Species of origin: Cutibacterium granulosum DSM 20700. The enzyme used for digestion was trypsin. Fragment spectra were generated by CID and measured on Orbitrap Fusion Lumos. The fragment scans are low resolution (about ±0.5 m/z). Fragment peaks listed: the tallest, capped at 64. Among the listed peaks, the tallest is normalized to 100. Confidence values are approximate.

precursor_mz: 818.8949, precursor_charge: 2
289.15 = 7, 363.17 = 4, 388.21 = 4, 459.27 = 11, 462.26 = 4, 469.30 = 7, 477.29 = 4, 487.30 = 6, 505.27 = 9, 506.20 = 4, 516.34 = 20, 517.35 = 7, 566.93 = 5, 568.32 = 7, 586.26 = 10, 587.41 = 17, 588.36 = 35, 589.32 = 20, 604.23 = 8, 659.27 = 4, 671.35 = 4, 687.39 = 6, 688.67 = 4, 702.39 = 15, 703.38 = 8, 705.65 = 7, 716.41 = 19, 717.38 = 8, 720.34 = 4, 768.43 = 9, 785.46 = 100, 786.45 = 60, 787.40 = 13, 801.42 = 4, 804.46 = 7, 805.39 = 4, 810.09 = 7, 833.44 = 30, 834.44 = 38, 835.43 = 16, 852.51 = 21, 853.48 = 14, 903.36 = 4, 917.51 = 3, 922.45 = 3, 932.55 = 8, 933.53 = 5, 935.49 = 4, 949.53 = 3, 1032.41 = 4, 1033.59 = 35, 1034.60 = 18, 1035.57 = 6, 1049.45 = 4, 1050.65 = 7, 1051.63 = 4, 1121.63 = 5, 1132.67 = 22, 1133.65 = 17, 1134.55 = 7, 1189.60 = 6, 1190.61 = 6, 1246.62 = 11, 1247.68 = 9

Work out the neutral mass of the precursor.
In daltons, 1635.775, from (m/z − 1.00728) × 2.

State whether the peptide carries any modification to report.
Nope.

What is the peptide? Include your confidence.
STTSGAVTVMDAGAVNR, probability 90%

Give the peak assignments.
289.15 = y2, 388.21 = y3, 459.27 = y4, 477.29 = a6, 487.30 = b6-H2O, 505.27 = b6, 506.20 = b6 M+1, 516.34 = y5, 566.93 = y11++, 586.26 = b7-H2O, 587.41 = y6, 604.23 = b7, 687.39 = b8-H2O, 702.39 = y7, 703.38 = y7 M+1, 804.46 = b9, 805.39 = b9 M+1, 810.09 = parent-H2O++, 833.44 = y8, 917.51 = b10-H2O, 932.55 = y9, 933.53 = y9 M+1, 935.49 = b10, 1033.59 = y10, 1034.60 = y10 M+1, 1050.65 = b11, 1051.63 = b11 M+1, 1121.63 = b12, 1132.67 = y11, 1133.65 = y11 M+1

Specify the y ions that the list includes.
y2, y3, y4, y5, y6, y7, y8, y9, y10 and y11.

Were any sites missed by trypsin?
Zero missed sites.

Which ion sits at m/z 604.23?
The m/z 604.23 peak is b7, meaning the first 7 residues (STTSGAV), charge 1+.

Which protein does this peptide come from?
Bifunctional protein PyrR (pyrR, U1F354), residues 2 to 18.